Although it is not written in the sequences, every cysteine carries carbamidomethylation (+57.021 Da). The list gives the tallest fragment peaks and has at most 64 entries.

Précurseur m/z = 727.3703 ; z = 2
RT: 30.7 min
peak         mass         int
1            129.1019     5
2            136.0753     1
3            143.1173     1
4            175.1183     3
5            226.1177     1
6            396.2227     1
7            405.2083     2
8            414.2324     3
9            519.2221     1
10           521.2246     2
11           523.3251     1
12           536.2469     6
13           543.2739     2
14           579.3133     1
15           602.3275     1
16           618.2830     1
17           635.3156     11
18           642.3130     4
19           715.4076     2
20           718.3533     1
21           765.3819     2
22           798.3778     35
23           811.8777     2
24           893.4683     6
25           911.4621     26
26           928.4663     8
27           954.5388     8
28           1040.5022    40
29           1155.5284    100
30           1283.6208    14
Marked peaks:
* 175.12 = y1
* 405.21 = y3
* 536.25 = y4
* 635.32 = y5
* 798.38 = y6
* 911.46 = y7
* 1040.50 = y8
* 1155.53 = y9
* 1283.62 = y10
* 642.31 = y10++
* 414.23 = b4
* 543.27 = b5
* 519.22 = y4-NH3
* 618.28 = y5-NH3
* 396.22 = b4-H2O
* 143.12 = a2
* 521.22 = DELY internal
* 136.08 = imm Y
Ranked matches:
#1 GLKDELYVMTER: almost certain, 99%
Modified residues: none
Elemental formula: C63H104N16O21S
Theoretical neutral mass: 1452.7283 Da
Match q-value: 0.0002
Source protein: leucine--tRNA ligase (PPAR00522_LOCUS6220, A0A7S0UUZ6)
Position in protein: 326-337
Observed mass: 1452.726 Da
Order not fixed by the main ion series: G1-L2, T10-E11

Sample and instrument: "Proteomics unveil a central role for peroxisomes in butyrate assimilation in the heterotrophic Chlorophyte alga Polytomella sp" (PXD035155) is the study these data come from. Taxonomy: Polytomella sp. SAG 198.80. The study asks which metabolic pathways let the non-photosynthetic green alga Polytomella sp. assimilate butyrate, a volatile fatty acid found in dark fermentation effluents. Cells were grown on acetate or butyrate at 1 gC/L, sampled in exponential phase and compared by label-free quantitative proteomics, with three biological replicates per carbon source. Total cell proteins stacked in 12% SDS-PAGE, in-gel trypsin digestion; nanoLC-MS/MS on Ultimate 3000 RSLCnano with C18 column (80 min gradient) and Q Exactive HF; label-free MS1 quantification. Digested with trypsin. Analysis was carried out on Q Exactive HF.